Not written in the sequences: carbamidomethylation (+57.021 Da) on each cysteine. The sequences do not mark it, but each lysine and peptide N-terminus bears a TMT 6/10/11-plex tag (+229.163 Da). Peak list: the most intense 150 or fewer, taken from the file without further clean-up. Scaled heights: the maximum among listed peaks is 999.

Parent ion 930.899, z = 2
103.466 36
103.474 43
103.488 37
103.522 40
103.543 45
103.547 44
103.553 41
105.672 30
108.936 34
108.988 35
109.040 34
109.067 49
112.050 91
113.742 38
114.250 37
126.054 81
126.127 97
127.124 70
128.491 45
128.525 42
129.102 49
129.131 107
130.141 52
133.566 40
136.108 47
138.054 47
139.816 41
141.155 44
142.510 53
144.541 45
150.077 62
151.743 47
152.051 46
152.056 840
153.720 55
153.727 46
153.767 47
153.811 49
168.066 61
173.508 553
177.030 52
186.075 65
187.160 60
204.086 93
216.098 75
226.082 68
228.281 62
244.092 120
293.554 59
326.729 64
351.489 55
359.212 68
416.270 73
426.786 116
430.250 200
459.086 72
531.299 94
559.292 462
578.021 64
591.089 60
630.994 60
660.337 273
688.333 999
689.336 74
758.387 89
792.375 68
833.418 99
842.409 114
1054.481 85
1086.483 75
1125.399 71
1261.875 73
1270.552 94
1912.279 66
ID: EAEEPGPDSENSQEN (99%)
PTMs: only the fixed ones | Intensity explained: 39% | Backbone bonds with an ion: 7 of 14 | Observed mass: 1859.783 Da | Cleavage: one end was not made by the enzyme | Residues the ladder does not order: P5-G6, P7-D8, S9-E10, N11-N15
Assigned peaks:
reporter 126.127
reporter 127.124
reporter 129.131
reporter 130.141
y2-H2O 244.092
b1 359.212
b2 430.250
a3 531.299
b3 559.292
a4 660.337
b4 688.333
b4 iso1 689.336
b6 842.409
b8 1054.481
b10 1270.552

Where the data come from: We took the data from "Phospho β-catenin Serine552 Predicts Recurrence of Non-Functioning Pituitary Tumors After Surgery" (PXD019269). Species of origin: Homo sapiens. Sample details: material: pituitary tumour tissue; clinical group: non-functioning pituitary tumour; extract: TiO2 phosphopeptide enrichment; tmt channels: non-invasive/non-recurrent (126), invasive (127, 129), recurrent (130); fraction: bRPLC fraction 4. The digest was prepared with trypsin. Acquired on LTQ Orbitrap with HCD.